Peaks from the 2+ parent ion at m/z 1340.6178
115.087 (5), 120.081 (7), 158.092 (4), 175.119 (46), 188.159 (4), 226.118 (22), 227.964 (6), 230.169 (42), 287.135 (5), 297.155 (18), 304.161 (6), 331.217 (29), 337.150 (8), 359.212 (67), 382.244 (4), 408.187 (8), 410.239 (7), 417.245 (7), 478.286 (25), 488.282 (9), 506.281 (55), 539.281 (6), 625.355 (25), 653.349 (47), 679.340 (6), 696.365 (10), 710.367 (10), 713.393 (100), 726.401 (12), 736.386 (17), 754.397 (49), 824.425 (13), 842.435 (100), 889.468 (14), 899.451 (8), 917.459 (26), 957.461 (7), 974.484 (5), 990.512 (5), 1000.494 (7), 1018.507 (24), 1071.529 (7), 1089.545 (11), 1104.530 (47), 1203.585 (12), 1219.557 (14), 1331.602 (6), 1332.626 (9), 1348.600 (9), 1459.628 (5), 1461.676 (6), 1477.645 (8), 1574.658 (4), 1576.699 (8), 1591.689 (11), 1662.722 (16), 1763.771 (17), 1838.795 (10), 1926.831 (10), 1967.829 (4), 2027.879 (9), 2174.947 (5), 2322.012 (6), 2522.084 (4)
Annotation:
175.119 → y1
304.161 → y2
417.245 → y3
488.282 → y4
713.393 → y6
842.435 → y7
957.461 → y8
1104.530 → y9
1219.557 → y10
1348.600 → y11
1477.645 → y12
1591.689 → y13
1662.722 → y14
1763.771 → y15
1926.831 → y16
2027.879 → y17
2174.947 → y18
2322.012 → y19
359.212 → b1
506.281 → b2
653.349 → b3
754.397 → b4
917.459 → b5
1018.507 → b6
1089.545 → b7
1203.585 → b8
1332.626 → b9
1461.676 → b10
1576.699 → b11
1838.795 → b13
1967.829 → b14
158.092 → y1-NH3
287.135 → y2-NH3
696.365 → y6-NH3
824.425 → y7-H2O
1459.628 → y12-H2O
1574.658 → y13-NH3
736.386 → b4-H2O
899.451 → b5-H2O
1000.494 → b6-H2O
1071.529 → b7-H2O
331.217 → a1
478.286 → a2
625.355 → a3
726.401 → a4
889.468 → a5
990.512 → a6
1331.602 → precursor-H2O++
226.118 → int(PQ)
297.155 → int(PQA)
410.239 → int(PQAL)
539.281 → int(PQALE)
120.081 → immonium F
230.169 → intact tag
Candidates, best first:
1. [+229.1629]-EFFTYTANEEDFDEPQALER (prob. 0.99)
Modified residues: a TMT 6/10/11-plex tag on the N-terminus; Monoisotopic mass: 2679.2179 Da; Error: +1.2 ppm; Share of listed intensity explained: 95%; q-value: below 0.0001; Protein match: RE59605p (TwdlN, Q8IGM9); Residues: 148-167; Taxon: Drosophila melanogaster; Residues whose order the peaks leave open: P15-Q16

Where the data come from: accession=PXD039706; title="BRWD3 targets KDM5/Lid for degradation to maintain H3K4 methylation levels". Sampled organism(s): Drosophila melanogaster. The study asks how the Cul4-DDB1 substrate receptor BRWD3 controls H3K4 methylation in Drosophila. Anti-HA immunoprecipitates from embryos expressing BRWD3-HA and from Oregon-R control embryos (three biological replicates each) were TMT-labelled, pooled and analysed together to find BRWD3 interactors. Experimental condition: material: embryos; time: 18-24 h after egg laying; extract: anti-HA immunoprecipitation; mixed conditions: BRWD3-HA IP and Oregon-R control IP, 3 replicates each. Proteolysis was carried out with trypsin. How were the spectra acquired? On Orbitrap Fusion, using HCD.